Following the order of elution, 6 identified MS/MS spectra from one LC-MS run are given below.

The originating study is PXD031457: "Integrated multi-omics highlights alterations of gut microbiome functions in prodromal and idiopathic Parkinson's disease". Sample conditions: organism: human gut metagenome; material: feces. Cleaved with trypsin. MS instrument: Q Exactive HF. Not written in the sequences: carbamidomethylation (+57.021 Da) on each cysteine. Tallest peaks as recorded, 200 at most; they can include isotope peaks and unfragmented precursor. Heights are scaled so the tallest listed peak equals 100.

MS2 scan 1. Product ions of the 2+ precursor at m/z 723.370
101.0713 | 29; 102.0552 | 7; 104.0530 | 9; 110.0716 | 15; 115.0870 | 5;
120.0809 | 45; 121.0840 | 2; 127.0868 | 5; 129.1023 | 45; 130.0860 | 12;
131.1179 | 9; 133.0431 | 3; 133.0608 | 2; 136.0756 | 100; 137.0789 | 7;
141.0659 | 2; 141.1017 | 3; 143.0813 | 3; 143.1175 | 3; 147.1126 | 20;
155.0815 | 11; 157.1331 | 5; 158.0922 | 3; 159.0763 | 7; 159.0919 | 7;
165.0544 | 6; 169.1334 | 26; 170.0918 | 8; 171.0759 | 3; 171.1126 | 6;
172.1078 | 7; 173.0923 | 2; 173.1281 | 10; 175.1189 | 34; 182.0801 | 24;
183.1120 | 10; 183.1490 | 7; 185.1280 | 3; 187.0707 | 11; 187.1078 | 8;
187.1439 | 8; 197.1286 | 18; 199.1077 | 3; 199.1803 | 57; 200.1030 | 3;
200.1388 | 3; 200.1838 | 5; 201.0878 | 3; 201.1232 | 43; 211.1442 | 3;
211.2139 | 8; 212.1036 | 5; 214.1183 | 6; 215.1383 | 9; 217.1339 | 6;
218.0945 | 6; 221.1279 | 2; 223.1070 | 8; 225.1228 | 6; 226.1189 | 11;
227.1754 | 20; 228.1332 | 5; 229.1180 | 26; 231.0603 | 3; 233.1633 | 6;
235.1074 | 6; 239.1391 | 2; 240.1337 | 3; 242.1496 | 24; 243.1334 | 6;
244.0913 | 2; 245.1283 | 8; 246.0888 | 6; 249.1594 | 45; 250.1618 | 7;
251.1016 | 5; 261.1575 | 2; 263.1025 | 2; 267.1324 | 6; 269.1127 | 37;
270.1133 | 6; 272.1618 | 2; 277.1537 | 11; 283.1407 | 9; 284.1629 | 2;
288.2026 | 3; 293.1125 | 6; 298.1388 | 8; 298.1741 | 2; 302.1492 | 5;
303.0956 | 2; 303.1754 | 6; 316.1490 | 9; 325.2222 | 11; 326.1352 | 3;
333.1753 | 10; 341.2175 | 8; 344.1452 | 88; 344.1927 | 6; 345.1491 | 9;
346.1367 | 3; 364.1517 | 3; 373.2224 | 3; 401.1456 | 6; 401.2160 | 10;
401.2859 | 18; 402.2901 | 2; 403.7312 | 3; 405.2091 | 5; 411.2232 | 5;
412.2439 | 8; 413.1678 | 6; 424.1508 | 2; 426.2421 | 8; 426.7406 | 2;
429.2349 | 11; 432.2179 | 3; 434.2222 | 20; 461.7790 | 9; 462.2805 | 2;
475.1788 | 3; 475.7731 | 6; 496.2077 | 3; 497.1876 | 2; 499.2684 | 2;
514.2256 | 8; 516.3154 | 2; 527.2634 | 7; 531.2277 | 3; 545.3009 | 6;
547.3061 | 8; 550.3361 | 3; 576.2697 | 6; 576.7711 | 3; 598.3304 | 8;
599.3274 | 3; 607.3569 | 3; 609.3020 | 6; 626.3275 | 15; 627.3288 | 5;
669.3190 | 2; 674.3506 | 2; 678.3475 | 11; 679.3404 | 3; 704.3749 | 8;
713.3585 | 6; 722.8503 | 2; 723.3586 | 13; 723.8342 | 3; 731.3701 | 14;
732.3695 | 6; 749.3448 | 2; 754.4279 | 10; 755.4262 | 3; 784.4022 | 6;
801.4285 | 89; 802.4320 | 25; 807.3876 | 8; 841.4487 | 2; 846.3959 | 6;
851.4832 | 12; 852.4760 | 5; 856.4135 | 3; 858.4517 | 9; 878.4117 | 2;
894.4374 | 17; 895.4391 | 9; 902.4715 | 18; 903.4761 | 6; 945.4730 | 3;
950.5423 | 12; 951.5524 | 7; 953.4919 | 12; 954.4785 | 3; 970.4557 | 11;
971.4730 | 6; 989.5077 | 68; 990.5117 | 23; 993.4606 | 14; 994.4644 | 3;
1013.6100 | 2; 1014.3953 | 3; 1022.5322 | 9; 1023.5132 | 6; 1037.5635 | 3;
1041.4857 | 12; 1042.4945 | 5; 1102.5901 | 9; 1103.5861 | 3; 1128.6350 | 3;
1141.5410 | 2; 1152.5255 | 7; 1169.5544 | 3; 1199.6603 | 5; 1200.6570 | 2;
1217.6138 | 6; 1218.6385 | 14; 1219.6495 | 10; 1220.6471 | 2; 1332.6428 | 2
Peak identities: 175.1189 y(1), 288.2026 y(2), 401.2859 y(3), 516.3154 y(4), 704.3749 y(6), 801.4285 y(7), 401.2160 y(7)(2+), 902.4715 y(8), 989.5077 y(9), 1102.5901 y(10), 1217.6138 y(11), 1332.6428 y(12), 229.1180 b(2), 344.1452 b(3), 158.0922 y(1)-NH3, 784.4022 y(7)-NH3, 326.1352 b(3)-H2O, 201.1232 a(2), 316.1490 a(3), 401.1456 int(PGMD), 104.0530 imm M, 345.1491 b(3)+i, 402.2901 y(3)+i, 802.4320 y(7)+i, 903.4761 y(8)+i, 990.5117 y(9)+i, 1103.5861 y(10)+i
Rank 1: LDDISTPGMDLIR, 99%

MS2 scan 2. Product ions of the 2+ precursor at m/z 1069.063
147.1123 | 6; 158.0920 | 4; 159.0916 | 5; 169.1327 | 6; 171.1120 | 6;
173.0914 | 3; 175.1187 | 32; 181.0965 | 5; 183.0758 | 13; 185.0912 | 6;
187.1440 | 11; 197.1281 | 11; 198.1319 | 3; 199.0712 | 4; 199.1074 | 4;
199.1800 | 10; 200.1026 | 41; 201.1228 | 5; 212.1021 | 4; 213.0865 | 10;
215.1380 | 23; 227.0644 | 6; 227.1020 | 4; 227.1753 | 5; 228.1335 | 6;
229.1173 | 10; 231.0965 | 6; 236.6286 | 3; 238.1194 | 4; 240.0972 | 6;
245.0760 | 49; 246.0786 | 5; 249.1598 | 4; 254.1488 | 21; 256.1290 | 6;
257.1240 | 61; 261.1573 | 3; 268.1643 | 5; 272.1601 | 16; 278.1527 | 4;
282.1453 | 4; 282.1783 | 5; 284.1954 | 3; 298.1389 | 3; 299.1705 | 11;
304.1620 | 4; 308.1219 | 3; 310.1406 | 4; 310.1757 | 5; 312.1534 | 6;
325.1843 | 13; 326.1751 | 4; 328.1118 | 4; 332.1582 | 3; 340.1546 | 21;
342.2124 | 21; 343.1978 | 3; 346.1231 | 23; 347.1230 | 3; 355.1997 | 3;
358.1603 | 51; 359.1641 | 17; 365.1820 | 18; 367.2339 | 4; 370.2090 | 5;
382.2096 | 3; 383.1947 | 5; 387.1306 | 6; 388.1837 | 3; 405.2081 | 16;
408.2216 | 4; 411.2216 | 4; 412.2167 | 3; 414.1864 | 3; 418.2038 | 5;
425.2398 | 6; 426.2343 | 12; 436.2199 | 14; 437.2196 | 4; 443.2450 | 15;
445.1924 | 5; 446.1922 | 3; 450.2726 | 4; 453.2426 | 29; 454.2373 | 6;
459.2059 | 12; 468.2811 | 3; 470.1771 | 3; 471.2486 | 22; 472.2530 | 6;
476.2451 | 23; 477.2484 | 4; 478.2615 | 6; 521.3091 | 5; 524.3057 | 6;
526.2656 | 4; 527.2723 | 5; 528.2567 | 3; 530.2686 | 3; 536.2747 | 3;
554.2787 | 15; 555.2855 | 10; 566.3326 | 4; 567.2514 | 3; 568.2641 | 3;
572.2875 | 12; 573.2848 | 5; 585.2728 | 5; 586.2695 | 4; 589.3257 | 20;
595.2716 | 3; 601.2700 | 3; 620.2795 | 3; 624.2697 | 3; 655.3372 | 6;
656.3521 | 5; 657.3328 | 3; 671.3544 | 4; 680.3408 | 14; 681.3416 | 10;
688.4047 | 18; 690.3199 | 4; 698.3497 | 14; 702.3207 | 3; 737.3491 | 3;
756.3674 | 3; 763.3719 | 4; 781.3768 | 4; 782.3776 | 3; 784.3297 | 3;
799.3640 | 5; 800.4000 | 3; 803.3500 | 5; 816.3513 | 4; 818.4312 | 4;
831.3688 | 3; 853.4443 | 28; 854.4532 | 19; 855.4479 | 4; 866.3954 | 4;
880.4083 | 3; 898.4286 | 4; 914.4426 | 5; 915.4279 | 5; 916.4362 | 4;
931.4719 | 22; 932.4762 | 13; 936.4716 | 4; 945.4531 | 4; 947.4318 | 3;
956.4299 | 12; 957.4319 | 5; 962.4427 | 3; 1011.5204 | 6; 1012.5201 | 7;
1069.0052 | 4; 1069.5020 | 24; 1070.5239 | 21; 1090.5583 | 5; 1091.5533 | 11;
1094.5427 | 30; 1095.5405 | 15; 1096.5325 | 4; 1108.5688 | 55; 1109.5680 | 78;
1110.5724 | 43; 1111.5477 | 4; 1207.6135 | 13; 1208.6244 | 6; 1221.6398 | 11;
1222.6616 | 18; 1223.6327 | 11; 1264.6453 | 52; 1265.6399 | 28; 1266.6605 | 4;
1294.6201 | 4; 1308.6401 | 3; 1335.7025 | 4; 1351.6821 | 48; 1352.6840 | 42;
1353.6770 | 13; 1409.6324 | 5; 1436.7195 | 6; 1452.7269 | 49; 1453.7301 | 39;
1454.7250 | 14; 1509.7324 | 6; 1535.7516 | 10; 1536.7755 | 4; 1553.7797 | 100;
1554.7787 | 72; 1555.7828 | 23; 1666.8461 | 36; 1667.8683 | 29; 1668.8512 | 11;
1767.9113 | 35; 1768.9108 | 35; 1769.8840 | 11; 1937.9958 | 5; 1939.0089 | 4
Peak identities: 175.1187 y(1), 304.1620 y(2), 405.2081 y(3), 476.2451 y(4), 589.3257 y(5), 688.4047 y(6), 931.4719 y(8), 1094.5427 y(9), 1207.6135 y(10), 1264.6453 y(11), 1351.6821 y(12), 1452.7269 y(13), 1553.7797 y(14), 1666.8461 y(15), 1767.9113 y(16), 1937.9958 y(18), 200.1026 b(2), 257.1240 b(3), 370.2090 b(4), 471.2486 b(5), 158.0920 y(1)-NH3, 388.1837 y(3)-NH3, 800.4000 y(7)-NH3, 914.4426 y(8)-NH3, 1535.7516 y(14)-H2O, 1536.7755 y(14)-NH3, 183.0758 b(2)-NH3, 240.0972 b(3)-NH3, 453.2426 b(5)-H2O, 454.2373 b(5)-NH3, 566.3326 b(6)-H2O, 342.2124 a(4), 171.1120 int(GL), 173.0914 int(AT), 187.1440 int(LT-CO), 197.1281 int(LT-H2O), 201.1228 int(EV-CO), 213.0865 int(TE-H2O), 215.1380 int(LT), 229.1173 int(EV), 231.0965 int(TE), 254.1488 int(GLT-H2O), 272.1601 int(GLT), 284.1954 int(VLA), 299.1705 int(QGL), 198.1319 int(LT-H2O)+i, 472.2530 b(5)+i, 477.2484 y(4)+i, 932.4762 y(8)+i, 1095.5405 y(9)+i, 1208.6244 y(10)+i, 1265.6399 y(11)+i, 1352.6840 y(12)+i, 1353.6770 y(12)+2i, 1453.7301 y(13)+i, 1454.7250 y(13)+2i, 1554.7787 y(14)+i, 1555.7828 y(14)+2i, 1768.9108 y(16)+i, 1939.0089 y(18)+i
Rank 1: AQGLTITTSGLYNEVLATER, 99%

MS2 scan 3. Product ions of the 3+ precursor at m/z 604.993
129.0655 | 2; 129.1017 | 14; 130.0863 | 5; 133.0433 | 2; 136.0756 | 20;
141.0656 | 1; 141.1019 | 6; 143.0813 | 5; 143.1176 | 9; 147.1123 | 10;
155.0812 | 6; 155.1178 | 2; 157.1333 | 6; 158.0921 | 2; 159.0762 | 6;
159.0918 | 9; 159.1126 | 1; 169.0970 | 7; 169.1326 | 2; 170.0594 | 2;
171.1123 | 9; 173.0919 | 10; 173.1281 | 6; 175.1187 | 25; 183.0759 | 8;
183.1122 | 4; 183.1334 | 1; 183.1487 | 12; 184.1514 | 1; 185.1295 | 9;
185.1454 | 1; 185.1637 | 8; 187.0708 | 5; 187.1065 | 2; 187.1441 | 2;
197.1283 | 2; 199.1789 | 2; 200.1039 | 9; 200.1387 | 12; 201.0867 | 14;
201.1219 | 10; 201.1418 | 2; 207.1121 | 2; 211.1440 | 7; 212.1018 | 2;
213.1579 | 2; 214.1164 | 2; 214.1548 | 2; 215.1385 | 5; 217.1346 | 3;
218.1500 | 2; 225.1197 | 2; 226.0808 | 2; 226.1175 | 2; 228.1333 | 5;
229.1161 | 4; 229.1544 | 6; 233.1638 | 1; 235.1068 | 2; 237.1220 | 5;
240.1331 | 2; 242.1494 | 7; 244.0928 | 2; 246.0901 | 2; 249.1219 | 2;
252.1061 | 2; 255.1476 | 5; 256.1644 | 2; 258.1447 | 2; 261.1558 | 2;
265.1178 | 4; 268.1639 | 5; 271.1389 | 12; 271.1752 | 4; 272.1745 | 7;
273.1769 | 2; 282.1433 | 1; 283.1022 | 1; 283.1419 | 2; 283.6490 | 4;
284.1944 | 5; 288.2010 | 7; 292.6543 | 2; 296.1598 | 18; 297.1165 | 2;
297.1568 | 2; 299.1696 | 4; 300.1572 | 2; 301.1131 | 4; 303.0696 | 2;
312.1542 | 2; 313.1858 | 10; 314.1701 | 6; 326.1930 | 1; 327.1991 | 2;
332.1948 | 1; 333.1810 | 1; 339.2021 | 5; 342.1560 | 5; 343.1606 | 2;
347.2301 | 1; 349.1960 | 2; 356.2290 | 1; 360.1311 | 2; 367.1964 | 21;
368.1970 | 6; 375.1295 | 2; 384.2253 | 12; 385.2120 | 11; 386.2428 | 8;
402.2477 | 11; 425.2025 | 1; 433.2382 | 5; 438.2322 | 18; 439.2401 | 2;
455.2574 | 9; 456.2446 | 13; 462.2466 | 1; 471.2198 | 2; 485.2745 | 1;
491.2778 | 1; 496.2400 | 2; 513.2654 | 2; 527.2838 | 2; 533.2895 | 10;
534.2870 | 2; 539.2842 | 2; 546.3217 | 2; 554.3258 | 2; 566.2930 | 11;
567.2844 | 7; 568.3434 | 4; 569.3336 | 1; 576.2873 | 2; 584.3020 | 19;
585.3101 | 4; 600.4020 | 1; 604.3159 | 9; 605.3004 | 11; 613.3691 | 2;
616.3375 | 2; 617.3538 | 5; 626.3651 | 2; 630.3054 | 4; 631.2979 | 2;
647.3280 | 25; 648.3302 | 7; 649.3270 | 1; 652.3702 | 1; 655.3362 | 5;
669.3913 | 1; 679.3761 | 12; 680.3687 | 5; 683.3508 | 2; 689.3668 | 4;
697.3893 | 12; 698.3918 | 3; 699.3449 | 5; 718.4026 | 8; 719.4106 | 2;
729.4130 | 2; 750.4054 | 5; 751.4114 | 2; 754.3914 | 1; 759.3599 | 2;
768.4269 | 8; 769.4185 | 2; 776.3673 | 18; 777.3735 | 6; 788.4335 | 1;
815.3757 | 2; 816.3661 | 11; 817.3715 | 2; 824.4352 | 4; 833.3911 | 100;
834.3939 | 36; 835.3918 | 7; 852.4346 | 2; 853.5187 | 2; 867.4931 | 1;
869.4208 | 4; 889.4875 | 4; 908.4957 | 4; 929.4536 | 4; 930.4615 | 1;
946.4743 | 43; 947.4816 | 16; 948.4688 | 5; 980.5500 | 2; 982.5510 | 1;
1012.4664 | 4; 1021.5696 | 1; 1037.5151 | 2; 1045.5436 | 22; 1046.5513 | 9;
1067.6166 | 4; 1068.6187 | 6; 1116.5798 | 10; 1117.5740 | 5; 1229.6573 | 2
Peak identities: 175.1187 y(1), 288.2010 y(2), 402.2477 y(3), 533.2895 y(4), 647.3280 y(5), 776.3673 y(6), 833.3911 y(7), 946.4743 y(8), 1045.5436 y(9), 1116.5798 y(10), 1229.6573 y(11), 750.4054 y(14)(2+), 201.0867 b(2), 314.1701 b(3), 385.2120 b(4), 456.2446 b(5), 584.3020 b(6), 697.3893 b(7), 768.4269 b(8), 867.4931 b(9), 158.0921 y(1)-NH3, 271.1752 y(2)-NH3, 630.3054 y(5)-NH3, 815.3757 y(7)-H2O, 816.3661 y(7)-NH3, 929.4536 y(8)-NH3, 183.0759 b(2)-H2O, 296.1598 b(3)-H2O, 367.1964 b(4)-H2O, 438.2322 b(5)-H2O, 566.2930 b(6)-H2O, 680.3687 b(7)-NH3, 173.0919 a(2), 669.3913 a(7), 143.0813 int(AA), 143.1176 int(AV-CO), 157.1333 int(AL-CO), 159.0762 int(GE-CO), 171.1123 int(AV), 185.1295 int(AL), 185.1637 int(VI-CO), 187.0708 int(GE), 200.1039 int(AQ), 200.1387 int(NI-CO), 213.1579 int(VI), 214.1548 int(QI-CO), 226.0808 int(EN-H2O), 228.1333 int(NI), 242.1494 int(QI), 244.0928 int(EN), 246.0901 int(NM), 256.1644 int(ALA), 271.1389 int(AAQ), 282.1433 int(IGE-H2O), 283.1022 int(GEN-H2O), 284.1944 int(IAV), 300.1572 int(IGE), 301.1131 int(GEN), 313.1858 int(AQI), 360.1311 int(NMN), 384.2253 int(LAAQ), 201.1418 int(NI-CO)+i, 368.1970 b(4)-H2O+i, 585.3101 b(6)+i, 648.3302 y(5)+i, 698.3918 b(7)+i, 777.3735 y(6)+i, 817.3715 y(7)-NH3+i, 834.3939 y(7)+i, 835.3918 y(7)+2i, 930.4615 y(8)-NH3+i, 947.4816 y(8)+i, 1046.5513 y(9)+i, 1117.5740 y(10)+i
Rank 1: EALAAQIAVIGENMNIR, 99%

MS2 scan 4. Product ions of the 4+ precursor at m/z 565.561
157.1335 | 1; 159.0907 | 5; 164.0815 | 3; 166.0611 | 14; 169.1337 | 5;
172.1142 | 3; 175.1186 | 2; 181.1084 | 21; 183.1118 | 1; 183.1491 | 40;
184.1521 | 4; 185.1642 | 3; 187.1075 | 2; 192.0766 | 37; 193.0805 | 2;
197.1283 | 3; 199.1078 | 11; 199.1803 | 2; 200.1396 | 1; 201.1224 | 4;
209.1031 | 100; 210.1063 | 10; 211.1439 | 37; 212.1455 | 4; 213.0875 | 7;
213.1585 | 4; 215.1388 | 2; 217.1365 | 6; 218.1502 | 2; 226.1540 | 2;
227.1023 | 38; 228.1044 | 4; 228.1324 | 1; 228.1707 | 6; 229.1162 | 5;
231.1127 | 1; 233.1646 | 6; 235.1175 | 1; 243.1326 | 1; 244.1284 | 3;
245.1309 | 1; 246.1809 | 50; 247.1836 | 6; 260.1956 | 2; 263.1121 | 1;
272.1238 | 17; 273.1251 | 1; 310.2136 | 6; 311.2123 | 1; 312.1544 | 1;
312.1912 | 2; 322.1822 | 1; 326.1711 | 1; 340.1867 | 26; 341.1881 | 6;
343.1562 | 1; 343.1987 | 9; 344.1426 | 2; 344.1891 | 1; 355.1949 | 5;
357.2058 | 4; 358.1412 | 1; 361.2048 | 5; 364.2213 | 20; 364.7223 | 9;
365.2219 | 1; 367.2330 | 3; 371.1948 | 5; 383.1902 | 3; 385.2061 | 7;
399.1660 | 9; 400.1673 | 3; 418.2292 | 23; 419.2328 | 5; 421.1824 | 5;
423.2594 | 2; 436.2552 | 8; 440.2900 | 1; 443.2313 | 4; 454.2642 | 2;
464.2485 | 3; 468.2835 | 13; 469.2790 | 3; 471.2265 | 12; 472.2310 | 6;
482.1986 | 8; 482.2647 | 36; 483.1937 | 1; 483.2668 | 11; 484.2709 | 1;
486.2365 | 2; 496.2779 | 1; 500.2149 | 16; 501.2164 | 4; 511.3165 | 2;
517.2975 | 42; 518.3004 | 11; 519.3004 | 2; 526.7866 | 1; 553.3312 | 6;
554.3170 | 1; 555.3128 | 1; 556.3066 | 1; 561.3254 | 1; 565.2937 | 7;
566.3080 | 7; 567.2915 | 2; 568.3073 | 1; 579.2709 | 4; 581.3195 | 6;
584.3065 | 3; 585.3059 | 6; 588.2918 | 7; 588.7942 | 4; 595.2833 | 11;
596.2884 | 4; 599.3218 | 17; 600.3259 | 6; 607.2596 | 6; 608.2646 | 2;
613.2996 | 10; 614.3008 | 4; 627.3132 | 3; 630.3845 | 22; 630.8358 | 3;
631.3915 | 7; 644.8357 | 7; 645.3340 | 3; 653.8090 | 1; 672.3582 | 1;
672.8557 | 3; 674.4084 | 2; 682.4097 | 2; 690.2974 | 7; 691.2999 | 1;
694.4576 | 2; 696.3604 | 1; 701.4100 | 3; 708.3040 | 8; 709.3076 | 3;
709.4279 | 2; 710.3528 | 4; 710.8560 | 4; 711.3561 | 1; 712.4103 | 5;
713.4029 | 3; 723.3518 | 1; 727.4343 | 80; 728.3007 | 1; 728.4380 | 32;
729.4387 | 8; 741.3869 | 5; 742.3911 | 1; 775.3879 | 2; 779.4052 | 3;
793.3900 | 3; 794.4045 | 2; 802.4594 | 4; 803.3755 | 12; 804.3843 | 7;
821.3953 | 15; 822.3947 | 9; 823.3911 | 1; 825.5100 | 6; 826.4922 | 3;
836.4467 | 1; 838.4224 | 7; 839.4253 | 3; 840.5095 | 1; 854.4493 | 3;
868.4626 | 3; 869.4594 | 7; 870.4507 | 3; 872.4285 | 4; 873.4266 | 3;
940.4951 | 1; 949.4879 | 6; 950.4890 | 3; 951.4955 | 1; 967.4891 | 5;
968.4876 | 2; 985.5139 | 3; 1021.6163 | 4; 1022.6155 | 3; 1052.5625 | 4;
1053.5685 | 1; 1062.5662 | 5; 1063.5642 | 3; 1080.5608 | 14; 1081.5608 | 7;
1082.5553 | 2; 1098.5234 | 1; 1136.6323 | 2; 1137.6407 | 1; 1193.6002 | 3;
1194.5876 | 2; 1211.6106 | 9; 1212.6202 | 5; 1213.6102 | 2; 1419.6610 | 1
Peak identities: 246.1809 y(2), 361.2048 y(3), 181.1084 y(3)(2+), 418.2292 y(4), 517.2975 y(5), 630.3845 y(6), 727.4343 y(7), 364.2213 y(7)(2+), 840.5095 y(8), 209.1031 b(2), 421.1824 b(4), 607.2596 b(5), 708.3040 b(6), 821.3953 b(7), 949.4879 b(8), 588.2918 b(10)(2+), 644.8357 b(11)(2+), 710.3528 b(12)(2+), 228.1707 y(2)-H2O, 343.1987 y(3)-H2O, 709.4279 y(7)-H2O, 690.2974 b(6)-H2O, 803.3755 b(7)-H2O, 579.2709 a(5), 183.1491 int(IP-CO), 185.1642 int(LV-CO), 197.1283 int(TI-H2O), 199.1078 int(PE-CO), 211.1439 int(IP), 213.0875 int(PD), 213.1585 int(LV), 215.1388 int(TI), 217.1365 int(IM-CO), 226.1540 int(KP), 227.1023 int(PE), 235.1175 int(HP), 243.1326 int(EI), 245.1309 int(IM), 272.1238 int(VGD), 310.2136 int(PLV), 340.1867 int(PEI), 355.1949 int(KPE), 367.2330 int(PLVG), 371.1948 int(VGDV), 385.2061 int(LVGD), 399.1660 int(PDW), 468.2835 int(IKPE), 471.2265 int(PEIM), 500.2149 int(PDWT), 584.3065 int(PEIMI), 613.2996 int(PDWTI), 741.3869 int(PDWTIK), 159.0907 imm W, 184.1521 int(IP-CO)+i, 210.1063 b(2)+i, 212.1455 int(IP)+i, 228.1044 int(PE)+i, 247.1836 y(2)+i, 273.1251 int(VGD)+i, 341.1881 int(PEI)+i, 364.7223 y(7)(2+)+i, 365.2219 y(7)(2+)+2i, 400.1673 int(PDW)+i, 419.2328 y(4)+i, 472.2310 int(PEIM)+i, 501.2164 int(PDWT)+i, 518.3004 y(5)+i, 519.3004 y(5)+2i, 588.7942 b(10)(2+)+i, 608.2646 b(5)+i, 614.3008 int(PDWTI)+i, 631.3915 y(6)+i, 645.3340 b(11)(2+)+i, 691.2999 b(6)-H2O+i, 709.3076 b(6)+i, 710.8560 b(12)(2+)+i, 711.3561 b(12)(2+)+2i, 728.4380 y(7)+i, 729.4387 y(7)+2i, 742.3911 int(PDWTIK)+i, 804.3843 b(7)-H2O+i, 822.3947 b(7)+i, 823.3911 b(7)+2i, 950.4890 b(8)+i, 951.4955 b(8)+2i
Rank 1: AHPDWTIKPEIMIPLVGDVK, 99%

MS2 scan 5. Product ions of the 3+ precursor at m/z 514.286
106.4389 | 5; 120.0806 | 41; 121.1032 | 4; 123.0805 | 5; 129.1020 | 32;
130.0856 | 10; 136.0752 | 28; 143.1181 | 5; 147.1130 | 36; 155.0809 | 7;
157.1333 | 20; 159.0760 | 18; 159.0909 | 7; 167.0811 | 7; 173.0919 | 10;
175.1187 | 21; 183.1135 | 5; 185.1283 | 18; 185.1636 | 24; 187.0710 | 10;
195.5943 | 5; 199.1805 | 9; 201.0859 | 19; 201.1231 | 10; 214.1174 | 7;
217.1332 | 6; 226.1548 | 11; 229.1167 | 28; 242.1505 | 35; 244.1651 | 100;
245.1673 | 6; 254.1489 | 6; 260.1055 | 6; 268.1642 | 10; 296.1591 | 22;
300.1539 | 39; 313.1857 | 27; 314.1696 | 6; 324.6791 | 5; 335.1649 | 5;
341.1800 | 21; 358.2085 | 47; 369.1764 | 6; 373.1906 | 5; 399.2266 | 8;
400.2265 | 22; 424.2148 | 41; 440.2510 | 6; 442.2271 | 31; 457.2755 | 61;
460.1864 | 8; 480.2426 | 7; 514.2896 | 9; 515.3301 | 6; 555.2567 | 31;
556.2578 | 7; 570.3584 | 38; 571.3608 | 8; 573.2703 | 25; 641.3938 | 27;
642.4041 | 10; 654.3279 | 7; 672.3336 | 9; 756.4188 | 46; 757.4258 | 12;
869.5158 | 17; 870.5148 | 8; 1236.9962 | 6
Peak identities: 147.1130 y(1), 244.1651 y(2), 358.2085 y(3), 457.2755 y(4), 570.3584 y(5), 641.3938 y(6), 756.4188 y(7), 869.5158 y(8), 201.0859 b(2), 314.1696 b(3), 442.2271 b(4), 573.2703 b(5), 672.3336 b(6), 129.1020 y(1)-H2O, 130.0856 y(1)-NH3, 226.1548 y(2)-H2O, 341.1800 y(3)-NH3, 440.2510 y(4)-NH3, 296.1591 b(3)-H2O, 424.2148 b(4)-H2O, 555.2567 b(5)-H2O, 654.3279 b(6)-H2O, 173.0919 a(2), 157.1333 int(AI-CO), 159.0760 int(DA-CO), 185.1283 int(AI), 187.0710 int(DA), 201.1231 int(LD-CO), 214.1174 int(VN), 229.1167 int(LD), 242.1505 int(IQ), 260.1055 int(QM), 300.1539 int(LDA), 313.1857 int(AIQ), 373.1906 int(IQM), 245.1673 y(2)+i, 556.2578 b(5)-H2O+i, 571.3608 y(5)+i, 757.4258 y(7)+i, 870.5148 y(8)+i
Rank 1: EAIQMVLDALVNPK, 99%

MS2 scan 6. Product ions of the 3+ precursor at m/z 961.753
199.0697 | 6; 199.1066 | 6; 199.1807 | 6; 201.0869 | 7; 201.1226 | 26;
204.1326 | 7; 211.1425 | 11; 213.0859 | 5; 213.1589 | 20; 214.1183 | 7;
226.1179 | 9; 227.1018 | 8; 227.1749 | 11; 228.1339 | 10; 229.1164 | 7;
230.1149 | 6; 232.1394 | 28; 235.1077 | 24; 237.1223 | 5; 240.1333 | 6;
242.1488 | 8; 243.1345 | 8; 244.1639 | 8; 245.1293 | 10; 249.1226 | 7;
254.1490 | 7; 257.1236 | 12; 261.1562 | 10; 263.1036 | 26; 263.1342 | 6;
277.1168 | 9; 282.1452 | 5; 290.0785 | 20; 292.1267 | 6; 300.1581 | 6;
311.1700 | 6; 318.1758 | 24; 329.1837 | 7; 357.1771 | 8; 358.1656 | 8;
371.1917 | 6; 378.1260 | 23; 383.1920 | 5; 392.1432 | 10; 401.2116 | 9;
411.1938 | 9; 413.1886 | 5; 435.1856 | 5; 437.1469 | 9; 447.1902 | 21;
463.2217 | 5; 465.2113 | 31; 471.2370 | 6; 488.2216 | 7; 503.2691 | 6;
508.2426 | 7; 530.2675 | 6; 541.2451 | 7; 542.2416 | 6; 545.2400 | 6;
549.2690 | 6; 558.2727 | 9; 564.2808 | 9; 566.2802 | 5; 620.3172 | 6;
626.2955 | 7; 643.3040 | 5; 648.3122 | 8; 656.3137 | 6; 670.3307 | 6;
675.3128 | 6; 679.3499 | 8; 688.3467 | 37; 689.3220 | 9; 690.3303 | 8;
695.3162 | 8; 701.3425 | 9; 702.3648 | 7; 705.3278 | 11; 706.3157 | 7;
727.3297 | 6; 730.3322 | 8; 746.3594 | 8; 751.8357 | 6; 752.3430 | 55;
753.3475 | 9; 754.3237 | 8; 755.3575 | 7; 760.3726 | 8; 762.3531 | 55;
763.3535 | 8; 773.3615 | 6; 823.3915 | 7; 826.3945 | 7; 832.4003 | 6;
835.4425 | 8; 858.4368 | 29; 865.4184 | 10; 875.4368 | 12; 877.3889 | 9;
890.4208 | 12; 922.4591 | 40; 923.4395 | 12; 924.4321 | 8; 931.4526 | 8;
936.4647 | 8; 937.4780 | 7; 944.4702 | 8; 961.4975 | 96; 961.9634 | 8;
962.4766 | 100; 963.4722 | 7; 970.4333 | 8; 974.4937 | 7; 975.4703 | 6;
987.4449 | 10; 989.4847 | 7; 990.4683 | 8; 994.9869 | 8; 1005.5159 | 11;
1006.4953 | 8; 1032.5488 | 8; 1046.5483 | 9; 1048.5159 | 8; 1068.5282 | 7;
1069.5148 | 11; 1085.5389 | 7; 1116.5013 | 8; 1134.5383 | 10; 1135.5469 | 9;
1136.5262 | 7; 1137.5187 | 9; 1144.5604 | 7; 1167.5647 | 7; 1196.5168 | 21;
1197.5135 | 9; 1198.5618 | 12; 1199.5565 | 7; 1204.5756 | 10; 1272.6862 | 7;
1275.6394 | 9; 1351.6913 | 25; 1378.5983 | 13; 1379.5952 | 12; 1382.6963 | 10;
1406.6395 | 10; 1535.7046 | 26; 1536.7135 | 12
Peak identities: 261.1562 y(2), 318.1758 y(3), 465.2113 y(4), 564.2808 y(5), 695.3162 y(6), 752.3430 y(7), 865.4184 y(8), 922.4591 y(9), 1069.5148 y(10), 1198.5618 y(11), 411.1938 b(5), 558.2727 b(6), 987.4449 b(10), 1134.5383 b(11), 1378.5983 b(13), 401.2116 y(4)-CH4SO, 688.3467 y(7)-CH4SO, 1005.5159 y(10)-CH4SO, 541.2451 b(6)-NH3, 970.4333 b(10)-NH3, 1116.5013 b(11)-H2O, 226.1179 int(GPA), 228.1339 int(GLG), 392.1432 int(FED), 437.1469 int(FCE), 753.3475 y(7)+i, 1135.5469 b(11)+i, 1199.5565 y(11)+i, 1379.5952 b(13)+i
Rank 1: GQGPAFDNSLFEDFCEFGLGMVM[+15.9949]GNK, 99%